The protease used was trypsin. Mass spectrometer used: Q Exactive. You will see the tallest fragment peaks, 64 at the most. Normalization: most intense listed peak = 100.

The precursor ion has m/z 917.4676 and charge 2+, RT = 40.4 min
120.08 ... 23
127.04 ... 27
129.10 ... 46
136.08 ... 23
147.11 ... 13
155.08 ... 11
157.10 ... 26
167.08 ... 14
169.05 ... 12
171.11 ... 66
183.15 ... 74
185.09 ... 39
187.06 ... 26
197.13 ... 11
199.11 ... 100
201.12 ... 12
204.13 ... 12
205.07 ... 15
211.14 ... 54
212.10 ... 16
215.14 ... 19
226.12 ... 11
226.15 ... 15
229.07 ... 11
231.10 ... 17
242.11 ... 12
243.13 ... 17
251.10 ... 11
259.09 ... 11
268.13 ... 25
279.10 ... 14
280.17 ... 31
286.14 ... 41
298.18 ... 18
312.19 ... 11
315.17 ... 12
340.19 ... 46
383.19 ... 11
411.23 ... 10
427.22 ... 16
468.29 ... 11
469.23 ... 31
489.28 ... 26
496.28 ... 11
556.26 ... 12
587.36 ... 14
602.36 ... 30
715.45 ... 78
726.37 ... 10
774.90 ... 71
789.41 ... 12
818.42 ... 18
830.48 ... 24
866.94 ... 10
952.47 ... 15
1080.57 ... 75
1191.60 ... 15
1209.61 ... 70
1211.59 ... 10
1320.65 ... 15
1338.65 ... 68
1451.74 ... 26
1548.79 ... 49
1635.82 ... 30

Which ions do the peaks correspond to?
147.11 is y1 +K, 204.13 is y2 +G, 489.28 is y4 +RE, 602.36 is y5 +L, 715.45 is y6 +I, 830.48 is y7 +D, 1080.57 is y9 +YS, 1209.61 is y10 +E, 1338.65 is y11 +E, 1451.74 is y12 +L, 726.37 is y12++, 1548.79 is y13 +P, 774.90 is y13++, 1635.82 is y14 +S, 818.42 is y14++, 866.94 is y15++ +P, 199.11 is b2 +TP, 286.14 is b3 +S, 383.19 is b4 +P, 496.28 is b5 +L, 129.10 is y1-H2O, 315.17 is y3-H2O, 1191.60 is y10-H2O, 1320.65 is y11-H2O, 268.13 is b3-H2O, 171.11 is a2, 468.29 is a5, 157.10 is internal-PS-CO, 167.08 is internal-PS-H2O, 183.15 is internal-PL-CO, 185.09 is internal-PS, 211.14 is internal-PL, 215.14 is internal-LE-CO, 231.10 is internal-EE-CO, 243.13 is internal-LE, 251.10 is internal-YS, 259.09 is internal-EE, 280.17 is internal-SPL-H2O, 298.18 is internal-SPL, 340.19 is internal-PLE, 427.22 is internal-SPLE, 469.23 is internal-PLEE, 136.08 is Imm-Y

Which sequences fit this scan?
- TPSPLEEYSDILREGK: confident, 99%

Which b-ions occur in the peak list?
b2, b3, b4 and b5.